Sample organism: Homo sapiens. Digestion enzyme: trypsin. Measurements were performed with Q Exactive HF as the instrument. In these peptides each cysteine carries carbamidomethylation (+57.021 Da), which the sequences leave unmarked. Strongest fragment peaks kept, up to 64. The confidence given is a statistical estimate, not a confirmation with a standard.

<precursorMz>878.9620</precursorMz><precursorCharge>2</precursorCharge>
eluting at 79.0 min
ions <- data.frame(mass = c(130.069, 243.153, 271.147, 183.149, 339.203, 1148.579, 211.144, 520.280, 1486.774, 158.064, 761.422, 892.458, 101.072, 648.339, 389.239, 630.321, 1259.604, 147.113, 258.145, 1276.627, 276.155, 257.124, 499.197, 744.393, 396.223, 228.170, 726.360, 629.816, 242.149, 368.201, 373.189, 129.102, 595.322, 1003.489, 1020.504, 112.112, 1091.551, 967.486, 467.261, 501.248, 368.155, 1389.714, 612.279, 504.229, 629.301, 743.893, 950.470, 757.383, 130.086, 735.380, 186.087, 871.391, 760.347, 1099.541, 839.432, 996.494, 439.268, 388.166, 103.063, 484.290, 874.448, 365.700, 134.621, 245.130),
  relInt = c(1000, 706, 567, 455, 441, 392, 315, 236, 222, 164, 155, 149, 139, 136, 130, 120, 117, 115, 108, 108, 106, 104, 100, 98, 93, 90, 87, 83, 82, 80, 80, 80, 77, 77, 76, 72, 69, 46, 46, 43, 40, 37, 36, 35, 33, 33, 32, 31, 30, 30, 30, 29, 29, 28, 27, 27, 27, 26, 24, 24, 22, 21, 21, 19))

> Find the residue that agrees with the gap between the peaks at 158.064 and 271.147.
Spacing 113.083 -> leucine or isoleucine (L/I), residue mass 113.084.

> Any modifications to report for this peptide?
Yep: an acetaldehyde adduct on the N-terminus.

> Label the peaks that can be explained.
147.113 = y1, 276.155 = y2, 389.239 = y3, 520.280 = y4, 648.339 = y5, 761.422 = y6, 892.458 = y7, 1091.551 = y9, 1148.579 = y10, 1276.627 = y11, 1389.714 = y12, 1486.774 = y13, 743.893 = y13^2+, 158.064 = b1, 271.147 = b2, 368.201 = b3, 996.494 = b9, 129.102 = y1-18, 130.086 = y1-17, 258.145 = y2-18, 630.321 = y5-18, 744.393 = y6-17, 874.448 = y7-18, 1003.489 = y8-17, 1259.604 = y11-17, 629.816 = y11-18^2+, 735.380 = y13-17^2+, 130.069 = a1, 243.153 = a2, 183.149 = int(LP-28), 186.087 = int(QG), 211.144 = int(LP), 242.149 = int(LQ), 245.130 = int(ML), 257.124 = int(QGA), 339.203 = int(PLQ), 373.189 = int(QML), 388.166 = int(GAQM), 396.223 = int(PLQG), 467.261 = int(PLQGA), 501.248 = int(QMLQ), 504.229 = int(MLQM), 595.322 = int(PLQGAQ), 101.072 = immonium Q

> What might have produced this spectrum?
(+26)-MLPLQGAQMLQMLEK
Confidence: 90%

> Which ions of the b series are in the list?
b1, b2, b3 and b9.

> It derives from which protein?
Glycine N-acyltransferase (GLYAT, Q6IB77), residues 2 to 16.

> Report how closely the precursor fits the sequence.
From the calculated m/z, 878.9616, an error of +0.5 ppm follows.

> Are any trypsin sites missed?
No missed cleavages.